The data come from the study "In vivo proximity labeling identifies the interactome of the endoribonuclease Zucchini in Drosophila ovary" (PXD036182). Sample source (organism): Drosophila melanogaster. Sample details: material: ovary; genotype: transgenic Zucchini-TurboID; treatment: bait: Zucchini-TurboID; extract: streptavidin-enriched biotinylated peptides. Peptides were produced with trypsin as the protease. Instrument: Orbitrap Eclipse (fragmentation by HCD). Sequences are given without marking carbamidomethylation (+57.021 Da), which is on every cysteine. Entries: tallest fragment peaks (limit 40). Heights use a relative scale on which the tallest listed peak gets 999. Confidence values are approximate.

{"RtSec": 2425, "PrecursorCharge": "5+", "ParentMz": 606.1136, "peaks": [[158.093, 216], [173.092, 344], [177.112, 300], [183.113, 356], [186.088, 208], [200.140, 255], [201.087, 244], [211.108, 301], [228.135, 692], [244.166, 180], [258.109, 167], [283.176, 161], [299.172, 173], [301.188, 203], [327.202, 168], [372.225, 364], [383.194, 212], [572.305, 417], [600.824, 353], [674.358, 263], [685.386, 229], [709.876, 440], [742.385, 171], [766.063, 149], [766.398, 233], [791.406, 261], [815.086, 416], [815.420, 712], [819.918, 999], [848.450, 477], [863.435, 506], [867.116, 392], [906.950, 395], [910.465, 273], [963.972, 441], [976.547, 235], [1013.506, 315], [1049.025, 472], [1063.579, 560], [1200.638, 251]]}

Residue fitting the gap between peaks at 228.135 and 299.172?
A difference of 71.037 is observed; it matches alanine (A), residue mass 71.037.

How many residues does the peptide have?
Peptide length = 29 residues.

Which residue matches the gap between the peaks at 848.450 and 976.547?
The two peaks differ by 128.097; this matches lysine (K), residue mass 128.095.

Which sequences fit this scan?
LNAEGVFAKAVNSSGYAFHSKYIAEAGPK - 0.99

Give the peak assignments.
y2 at 244.166 | y3 at 301.188 | y4 at 372.225 | y6 at 572.305 | y7 at 685.386 | y8 at 848.450 | y9 at 976.547 | y10 at 1063.579 | y11 at 1200.638 | y11++ at 600.824 | y12++ at 674.358 | y13++ at 709.876 | y14++ at 791.406 | y15++ at 819.918 | y16++ at 863.435 | y17++ at 906.950 | y18++ at 963.972 | y19++ at 1013.506 | y20++ at 1049.025 | y21+++ at 742.385 | y22+++ at 766.063 | y23+++ at 815.086 | y25+++ at 867.116 | b2 at 228.135 | b3 at 299.172 | y3-H2O at 283.176 | b2-NH3 at 211.108 | a2 at 200.140 | NA-CO internal at 158.093 | AE-CO internal at 173.092 | NA internal at 186.088 | AE internal at 201.087 | AEG internal at 258.109 | y22+++ isotope at 766.398 | y23+++ isotope at 815.420

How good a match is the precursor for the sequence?
m/z (calc) = 606.1132; error = +0.6 ppm.

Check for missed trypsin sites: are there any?
2, namely after K9 and K21.

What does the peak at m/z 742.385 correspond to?
The m/z 742.385 peak is y21+++, meaning the last 21 residues (KAVNSSGYAFHSKYIAEAGPK), charge 3+.